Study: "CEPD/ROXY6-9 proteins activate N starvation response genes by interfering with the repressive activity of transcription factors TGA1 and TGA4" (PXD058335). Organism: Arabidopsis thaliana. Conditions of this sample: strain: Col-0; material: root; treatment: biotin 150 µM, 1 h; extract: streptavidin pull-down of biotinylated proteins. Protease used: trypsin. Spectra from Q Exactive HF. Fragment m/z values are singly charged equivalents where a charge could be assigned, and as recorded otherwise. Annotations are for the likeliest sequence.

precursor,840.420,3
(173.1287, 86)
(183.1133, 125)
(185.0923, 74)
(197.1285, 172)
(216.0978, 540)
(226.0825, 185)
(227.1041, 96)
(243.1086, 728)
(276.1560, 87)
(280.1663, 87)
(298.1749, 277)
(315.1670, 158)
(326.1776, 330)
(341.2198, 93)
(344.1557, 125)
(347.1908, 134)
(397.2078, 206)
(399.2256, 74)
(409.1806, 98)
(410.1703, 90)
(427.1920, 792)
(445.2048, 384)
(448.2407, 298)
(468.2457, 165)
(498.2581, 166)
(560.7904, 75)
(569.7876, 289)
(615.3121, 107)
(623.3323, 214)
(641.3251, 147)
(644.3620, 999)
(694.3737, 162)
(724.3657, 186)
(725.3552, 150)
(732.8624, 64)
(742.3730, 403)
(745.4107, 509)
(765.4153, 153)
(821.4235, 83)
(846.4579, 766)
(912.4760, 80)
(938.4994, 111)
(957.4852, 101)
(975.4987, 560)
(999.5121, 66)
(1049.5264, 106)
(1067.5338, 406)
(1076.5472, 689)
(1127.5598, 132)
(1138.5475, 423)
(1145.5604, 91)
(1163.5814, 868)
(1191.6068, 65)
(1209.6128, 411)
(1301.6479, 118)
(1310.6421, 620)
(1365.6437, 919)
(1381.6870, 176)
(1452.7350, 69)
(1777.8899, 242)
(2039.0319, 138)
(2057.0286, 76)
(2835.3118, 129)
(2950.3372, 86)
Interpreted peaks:
int PV	197.1285
b2-17	226.0825
b2	243.1086
y2	276.1560
int TPV-18	280.1663
int TPV	298.1749
b3	344.1557
y3	347.1908
int PVEA	397.2078
int TTPV	399.2256
b4-18	427.1920
b4	445.2048
y4	448.2407
int PVEAA	468.2457
int PVTAE	498.2581
int PVEAAF	615.3121
b6	641.3251
y6	644.3620
b7-18	724.3657
b7	742.3730
y7	745.4107
b8-18	821.4235
y8	846.4579
b9	938.4994
y9-18	957.4852
y9	975.4987
b10-18	1049.5264
b10	1067.5338
y10	1076.5472
y11-18	1145.5604
y11	1163.5814
b12-18	1191.6068
b12	1209.6128
y12	1310.6421
y13	1381.6870
y14	1452.7350
y17	1777.8899
y20-18	2057.0286
Top hit: NQTTPVTPVEAAFSTETTPVTAEK
Assignment confidence: 99%
Other possibilities: nothing close
Modified residues: none | Chemical formula: C109H175N27O41 | Matched intensity: 70% | Bond coverage: 18 of 23 | Measured neutral mass: 2518.238 Da | Stretches of unproven order: N1-Q2, P5-V6, P8-V9, P19-V20, E23-K24